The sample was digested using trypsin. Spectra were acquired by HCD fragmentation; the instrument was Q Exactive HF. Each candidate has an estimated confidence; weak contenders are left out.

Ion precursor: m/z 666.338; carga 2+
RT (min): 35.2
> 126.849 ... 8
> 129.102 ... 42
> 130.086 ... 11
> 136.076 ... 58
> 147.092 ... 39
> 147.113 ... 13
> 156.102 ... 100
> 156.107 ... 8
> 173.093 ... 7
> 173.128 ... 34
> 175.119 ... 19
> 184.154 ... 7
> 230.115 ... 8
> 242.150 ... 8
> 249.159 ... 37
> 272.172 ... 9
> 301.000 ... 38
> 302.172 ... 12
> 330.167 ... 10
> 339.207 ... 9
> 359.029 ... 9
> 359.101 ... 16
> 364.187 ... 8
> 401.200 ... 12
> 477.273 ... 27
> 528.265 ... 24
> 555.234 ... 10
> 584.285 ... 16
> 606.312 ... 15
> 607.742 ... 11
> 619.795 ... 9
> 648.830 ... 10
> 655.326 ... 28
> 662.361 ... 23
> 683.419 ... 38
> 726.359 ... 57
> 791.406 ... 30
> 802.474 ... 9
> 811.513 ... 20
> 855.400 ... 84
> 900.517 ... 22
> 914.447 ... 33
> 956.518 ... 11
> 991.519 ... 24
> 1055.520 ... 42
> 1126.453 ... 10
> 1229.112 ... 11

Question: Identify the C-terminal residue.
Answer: Arginine, i.e. R.

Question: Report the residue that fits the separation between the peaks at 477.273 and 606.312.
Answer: Delta = 129.039; match: glutamate (E) (residue mass 129.043).

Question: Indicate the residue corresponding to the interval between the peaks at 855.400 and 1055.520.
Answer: The interval measures 200.120 and matches lysine (K) with lactylation, residue mass 200.116.

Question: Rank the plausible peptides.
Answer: LYK[Lactyl]EAAVM[Oxidation]YR
Reliability: fairly high, 90%
Runners-up: none found

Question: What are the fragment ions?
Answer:
mz,ion
175.119,y1
584.285,y4
655.326,y5
726.359,y6
855.400,y7
1055.520,y8
528.265,y8 2+
477.273,b3
606.312,b4
662.361,y6-CH4SO
791.406,y7-CH4SO
991.519,y8-CH4SO
249.159,a2
242.150,int(AAV)
401.200,int(K[Lactyl]EA)
136.076,immonium Y

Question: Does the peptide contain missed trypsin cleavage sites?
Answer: None were missed.